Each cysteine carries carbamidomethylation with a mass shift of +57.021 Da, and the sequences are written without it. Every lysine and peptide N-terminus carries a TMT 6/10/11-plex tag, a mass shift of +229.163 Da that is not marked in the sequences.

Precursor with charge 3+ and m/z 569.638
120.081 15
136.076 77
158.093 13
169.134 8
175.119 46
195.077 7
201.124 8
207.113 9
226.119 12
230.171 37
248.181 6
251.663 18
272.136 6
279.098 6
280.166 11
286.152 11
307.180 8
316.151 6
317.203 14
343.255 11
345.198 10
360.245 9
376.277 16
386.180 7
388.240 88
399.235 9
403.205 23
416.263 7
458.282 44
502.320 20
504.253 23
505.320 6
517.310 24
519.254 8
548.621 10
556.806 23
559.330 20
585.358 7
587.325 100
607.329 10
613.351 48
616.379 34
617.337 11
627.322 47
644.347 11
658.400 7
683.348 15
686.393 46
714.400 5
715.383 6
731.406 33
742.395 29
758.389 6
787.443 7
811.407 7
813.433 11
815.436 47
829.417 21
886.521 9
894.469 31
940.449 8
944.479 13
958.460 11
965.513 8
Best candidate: SAPQEAYDVTLQR
Match confidence: 99%
Not ruled out: -
Formula: C71[13C]4H120N19[15N]O25
Explained intensity: 43%
Cleavages seen: 10 of 12
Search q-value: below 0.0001
Protein: Membrane-associated guanylate kinase, WW and PDZ domain-containing protein 3 (Magi3, Q9EQJ9)
Protein's organism: Mus musculus
Residues the ladder does not order: P3-Q4, L11-Q12
Matched peaks:
120.081 15 none
136.076 77 imm. Y
158.093 13 y1-NH3
169.134 8 none
175.119 46 y1
195.077 7 none
201.124 8 none
207.113 9 none
226.119 12 none
230.171 37 cleaved tag
248.181 6 none
251.663 18 none
272.136 6 none
279.098 6 none
280.166 11 none
286.152 11 y2-NH3
307.180 8 none
316.151 6 internal DVT
317.203 14 b1
343.255 11 none
345.198 10 none
360.245 9 a2
376.277 16 none
386.180 7 none
388.240 88 b2
399.235 9 y3-NH3
403.205 23 none
416.263 7 y3
458.282 44 none
502.320 20 none
504.253 23 none
505.320 6 none
517.310 24 y4
519.254 8 none
548.621 10 none
556.806 23 none
559.330 20 none
585.358 7 a4
587.325 100 none
607.329 10 none
613.351 48 b4
616.379 34 y5
617.337 11 none
627.322 47 none
644.347 11 none
658.400 7 none
683.348 15 none
686.393 46 none
714.400 5 a5
715.383 6 none
731.406 33 y6
742.395 29 b5
758.389 6 none
787.443 7 none
811.407 7 none
813.433 11 b6
815.436 47 none
829.417 21 none
886.521 9 none
894.469 31 y7
940.449 8 none
944.479 13 none
958.460 11 none
965.513 8 y8

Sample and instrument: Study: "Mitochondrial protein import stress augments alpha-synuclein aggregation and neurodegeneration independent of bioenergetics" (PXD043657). Material from Mus musculus was analysed. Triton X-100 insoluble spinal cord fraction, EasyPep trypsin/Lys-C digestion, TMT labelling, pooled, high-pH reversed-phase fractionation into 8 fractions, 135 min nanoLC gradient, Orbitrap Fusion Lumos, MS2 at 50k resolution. Recorded for this sample: material: spinal cord, Triton X-100 insoluble fraction; extract: 0.5% Triton X-100 insoluble fraction. Enzyme used for proteolysis: trypsin. Instrument used: Orbitrap Fusion Lumos.